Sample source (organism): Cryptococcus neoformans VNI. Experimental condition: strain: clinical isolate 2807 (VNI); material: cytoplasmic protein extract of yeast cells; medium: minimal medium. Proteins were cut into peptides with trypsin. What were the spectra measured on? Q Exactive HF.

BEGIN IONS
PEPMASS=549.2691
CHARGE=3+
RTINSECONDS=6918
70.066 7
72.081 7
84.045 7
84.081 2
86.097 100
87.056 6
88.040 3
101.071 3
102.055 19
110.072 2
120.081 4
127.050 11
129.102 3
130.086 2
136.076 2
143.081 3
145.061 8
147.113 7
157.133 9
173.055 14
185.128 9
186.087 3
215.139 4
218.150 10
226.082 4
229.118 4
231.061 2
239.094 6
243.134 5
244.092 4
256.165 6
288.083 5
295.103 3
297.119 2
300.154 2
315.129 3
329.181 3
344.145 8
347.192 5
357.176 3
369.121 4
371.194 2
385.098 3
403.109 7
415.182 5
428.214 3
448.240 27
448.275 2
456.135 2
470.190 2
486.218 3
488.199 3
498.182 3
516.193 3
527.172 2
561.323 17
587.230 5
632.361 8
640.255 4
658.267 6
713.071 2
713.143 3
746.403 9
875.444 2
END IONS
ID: GDDDLAAIENAITEAK
Certainty: 0.99
Lower-ranked matches: n/a
Modified residues: none
Chemical formula: C68H112N18O29
Theoretical neutral mass: 1644.7843 Da
Precursor error: +0.7 ppm
Intensity explained: 85%
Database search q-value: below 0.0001
Species: Cryptococcus neoformans
Precursor neutral mass: 1644.785 Da
Order not fixed by the main ion series: G1-D2
Interpreted peaks:
  84.045 immonium E-H2O
  84.081 immonium K-NH3
  86.097 immonium L/I
  87.056 immonium N
  88.040 immonium D
  102.055 immonium E
  129.102 y1-H2O
  130.086 y1-NH3
  143.081 internal AA
  145.061 a2
  147.113 y1
  157.133 internal LA-CO
  173.055 b2
  185.128 internal LA
  186.087 internal NA
  215.139 internal IT
  218.150 y2
  226.082 internal EN-H2O
  229.118 internal DL
  231.061 internal DD
  243.134 internal IE
  244.092 internal EN
  256.165 internal LAA
  288.083 b3
  297.119 internal ENA-H2O
  300.154 internal DLA
  315.129 internal ENA
  329.181 y3-H2O
  344.145 internal DDL
  347.192 y3
  357.176 internal IEN
  371.194 internal DLAA
  385.098 b4-H2O
  403.109 b4
  415.182 internal DDLA
  428.214 internal AIEN
  448.240 y4
  488.199 a5
  498.182 b5-H2O
  516.193 b5
  561.323 y5
  587.230 b6
  632.361 y6
  640.255 b7-H2O
  658.267 b7
  746.403 y7
  875.444 y8